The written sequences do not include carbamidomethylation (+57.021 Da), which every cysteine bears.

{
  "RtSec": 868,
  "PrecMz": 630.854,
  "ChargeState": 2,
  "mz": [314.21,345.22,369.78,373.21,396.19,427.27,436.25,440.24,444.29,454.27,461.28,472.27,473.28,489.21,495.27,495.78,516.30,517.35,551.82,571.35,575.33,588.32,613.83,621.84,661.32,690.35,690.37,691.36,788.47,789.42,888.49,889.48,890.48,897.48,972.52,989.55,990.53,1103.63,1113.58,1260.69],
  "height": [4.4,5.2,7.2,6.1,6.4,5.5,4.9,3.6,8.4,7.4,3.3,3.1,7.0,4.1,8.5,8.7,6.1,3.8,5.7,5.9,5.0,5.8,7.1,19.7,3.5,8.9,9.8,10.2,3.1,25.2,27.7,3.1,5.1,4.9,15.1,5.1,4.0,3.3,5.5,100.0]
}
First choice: GTLTVVDNRTGK (firm, 99%)
Modified residues: none; Chemical formula: C52H93N17O19; Backbone bonds with an ion: 7 of 11
Ion assignments:
314.21	internal LTV
345.22	a4
373.21	b4
444.29	a5
454.27	b5-18
461.28	y4
472.27	b5
495.27	y9(2+)
495.78	y9(2+) iso1
551.82	y10(2+)
571.35	b6
575.33	y5
621.84	precursor-18(2+)
690.35	y6
789.42	y7
888.49	y8
972.52	y9-17
989.55	y9
1260.69	precursor

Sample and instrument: Sample species: Chlamydomonas reinhardtii. Sample conditions: material: purified mitochondria; extract: immunoprecipitation eluate. Digestion was done with trypsin. Data were collected on Q Exactive.